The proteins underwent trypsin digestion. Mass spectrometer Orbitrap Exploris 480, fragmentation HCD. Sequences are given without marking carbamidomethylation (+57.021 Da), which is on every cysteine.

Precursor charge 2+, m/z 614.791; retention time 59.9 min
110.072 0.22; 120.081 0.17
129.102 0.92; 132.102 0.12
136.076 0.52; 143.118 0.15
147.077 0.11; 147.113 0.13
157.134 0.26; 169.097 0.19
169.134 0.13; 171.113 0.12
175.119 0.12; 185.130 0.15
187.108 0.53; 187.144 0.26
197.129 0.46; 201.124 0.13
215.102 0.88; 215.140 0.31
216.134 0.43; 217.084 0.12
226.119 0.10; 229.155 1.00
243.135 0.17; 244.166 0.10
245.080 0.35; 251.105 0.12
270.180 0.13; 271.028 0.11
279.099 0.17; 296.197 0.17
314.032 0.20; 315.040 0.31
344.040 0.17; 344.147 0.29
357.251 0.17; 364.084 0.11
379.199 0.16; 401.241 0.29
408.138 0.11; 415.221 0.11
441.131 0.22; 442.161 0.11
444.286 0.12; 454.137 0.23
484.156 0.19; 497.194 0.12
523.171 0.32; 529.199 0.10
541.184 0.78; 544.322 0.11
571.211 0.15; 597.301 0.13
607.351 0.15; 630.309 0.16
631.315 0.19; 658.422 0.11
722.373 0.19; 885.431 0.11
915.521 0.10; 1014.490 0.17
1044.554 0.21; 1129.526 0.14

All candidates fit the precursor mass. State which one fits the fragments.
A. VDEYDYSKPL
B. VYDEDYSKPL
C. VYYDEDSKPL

VDEYDYSKPL, choice A. Matched b and y ion counts: 11 for A, 7 for B and 5 for C.

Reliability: secure
Explained peaks:
132.102: y1
136.076: imm. Y
187.108: a2
215.102: b2
229.155: y2
344.147: b3
357.251: y3
379.199: internal YSK
408.138: internal DEY
442.161: internal YDY
444.286: y4
523.171: internal DEYD
607.351: y5
722.373: y6
885.431: y7
1014.490: y8
1129.526: y9